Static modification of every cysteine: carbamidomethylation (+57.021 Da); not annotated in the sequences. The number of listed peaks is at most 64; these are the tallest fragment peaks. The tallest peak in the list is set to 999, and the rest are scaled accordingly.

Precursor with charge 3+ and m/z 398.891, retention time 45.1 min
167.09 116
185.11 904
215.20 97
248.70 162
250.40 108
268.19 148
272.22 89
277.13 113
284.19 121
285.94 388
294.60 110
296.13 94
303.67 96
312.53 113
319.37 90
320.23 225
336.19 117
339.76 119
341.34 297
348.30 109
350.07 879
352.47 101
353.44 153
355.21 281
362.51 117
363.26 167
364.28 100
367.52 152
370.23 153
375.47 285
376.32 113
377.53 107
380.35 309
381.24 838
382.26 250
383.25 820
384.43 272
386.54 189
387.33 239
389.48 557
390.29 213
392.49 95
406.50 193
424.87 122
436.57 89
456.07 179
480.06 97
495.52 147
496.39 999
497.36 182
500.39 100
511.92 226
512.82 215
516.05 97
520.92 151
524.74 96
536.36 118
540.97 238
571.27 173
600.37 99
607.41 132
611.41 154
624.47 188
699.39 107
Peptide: GR[+10.0083]FEAQLVEK[+8.0142] (confidence 99%)
Molecular formula: C40[13C]12H85N9[15N]6O16; Calculated mass: 1193.6523 Da; Order not shown by the fragments: R2-E4
Annotated peaks: 496.39 (y4), 350.07 (b6^2), 383.25 (y3), 285.94 (b5^2), 380.35 (y9^3), 384.43 (y3 iso1), 624.47 (y5), 497.36 (y4 iso1), 571.27 (b5), 520.92 (b9^2), 284.19 (y2), 348.30 (y6^2), 699.39 (b6), 500.39 (b4)

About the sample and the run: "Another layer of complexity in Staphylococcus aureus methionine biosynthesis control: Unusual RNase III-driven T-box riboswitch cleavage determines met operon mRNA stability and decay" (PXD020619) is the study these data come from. The sample derives from Staphylococcus aureus subsp. aureus str. Newman. The digesting enzyme was trypsin. How were the ions fragmented? By CID. Fragment masses are of low resolution, good to about 0.5 m/z.